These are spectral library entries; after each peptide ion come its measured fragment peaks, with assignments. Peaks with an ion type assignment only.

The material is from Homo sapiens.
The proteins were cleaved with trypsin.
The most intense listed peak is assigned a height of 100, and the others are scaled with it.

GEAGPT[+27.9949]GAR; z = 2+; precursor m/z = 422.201
155.082 2 int GP
159.077 37 a2
175.120 5 y1
187.072 55 b2
227.103 3 int PT[+27.9949]
240.100 3 b3-H2O
246.158 1 y2
258.111 8 b3
284.124 2 int GPT[+27.9949]
286.152 1 y3-NH3
303.179 20 y3
315.131 3 b4
355.164 2 int EAGP
414.214 2 y4-H2O
432.222 11 y4
511.266 3 y5-H2O
512.253 2 y5-NH3
529.276 99 y5
568.288 3 y6-H2O
569.272 3 y6-NH3
586.298 94 y6
640.309 2 y7-NH3
657.335 100 y7
Posterior probability: 90%